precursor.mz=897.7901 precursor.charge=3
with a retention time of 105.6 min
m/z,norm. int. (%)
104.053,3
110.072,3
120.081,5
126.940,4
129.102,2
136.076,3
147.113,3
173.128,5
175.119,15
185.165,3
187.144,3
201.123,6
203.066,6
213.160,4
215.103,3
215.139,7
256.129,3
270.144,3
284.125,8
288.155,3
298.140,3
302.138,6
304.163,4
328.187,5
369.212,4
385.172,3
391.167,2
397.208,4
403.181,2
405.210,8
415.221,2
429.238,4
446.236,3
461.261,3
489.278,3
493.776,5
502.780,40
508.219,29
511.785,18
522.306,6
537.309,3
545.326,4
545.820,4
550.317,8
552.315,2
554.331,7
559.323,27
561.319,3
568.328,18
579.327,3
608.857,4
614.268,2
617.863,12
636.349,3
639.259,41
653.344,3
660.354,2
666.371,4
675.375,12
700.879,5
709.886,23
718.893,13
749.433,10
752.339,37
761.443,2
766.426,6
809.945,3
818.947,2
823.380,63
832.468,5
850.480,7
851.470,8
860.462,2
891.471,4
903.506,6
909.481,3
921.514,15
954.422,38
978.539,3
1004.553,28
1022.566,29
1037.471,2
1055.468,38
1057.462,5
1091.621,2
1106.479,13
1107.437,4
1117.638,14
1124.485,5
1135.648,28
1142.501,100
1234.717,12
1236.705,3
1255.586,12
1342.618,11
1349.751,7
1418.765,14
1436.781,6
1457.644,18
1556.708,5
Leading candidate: LGTLHGGLTATLVDSISTMALMCTER - 0.98
Modifications: none; Calculated mass: 2690.3441 Da; Precursor mass error: +1.6 ppm; Intensity explained: 87%; Backbone bonds with an ion: 21 of 25; Organism: Mus musculus; Residues whose order the peaks leave open: L1-H5
Fragment ions: 104.053 (Imm-M), 110.072 (Imm-H), 173.128 (internal SI-28), 175.119 (y1), 185.165 (internal LV-28), 187.144 (internal TL-28), 201.123 (internal SI), 203.066 (internal DS), 213.160 (internal LV), 215.103 (internal VD), 215.139 (internal TL), 270.144 (internal SIS-18), 284.125 (internal VDS-18), 288.155 (internal SIS), 302.138 (internal VDS), 304.163 (y2), 328.187 (internal LVD), 391.167 (internal STMA), 403.181 (internal DSIS), 405.210 (y3), 415.221 (internal LVDS), 429.238 (internal TLVD), 461.261 (b10^2), 502.780 (b11-18^2), 508.219 (y4), 511.785 (b11^2), 522.306 (b5), 559.323 (b12-18^2), 561.319 (b6-18), 568.328 (b12^2), 579.327 (b6), 608.857 (b13-18^2), 617.863 (b13^2), 636.349 (b7), 639.259 (y5), 666.371 (b14-18^2), 675.375 (b14^2), 709.886 (b15-18^2), 718.893 (b15^2), 749.433 (b8), 752.339 (y6), 766.426 (b16-18^2), 809.945 (b17-18^2), 818.947 (b17^2), 823.380 (y7), 832.468 (b9-18), 850.480 (b9), 860.462 (b18-18^2), 903.506 (b10-18), 921.514 (b10), 954.422 (y8), 1004.553 (b11-18), 1022.566 (b11), 1055.468 (y9), 1117.638 (b12-18), 1124.485 (y10-18), 1135.648 (b12), 1142.501 (y10), 1234.717 (b13), 1255.586 (y11), 1342.618 (y12), 1349.751 (b14), 1418.765 (b15-18), 1436.781 (b15), 1457.644 (y13), 1556.708 (y14)

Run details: The biological source of the sample is Mus musculus. Sample conditions: strain: C57BL/10J; extract: SDS lysate, MED FASP LysC and trypsin digest. The peptides result from digestion with trypsin. Instrument: Q Exactive HF, HCD.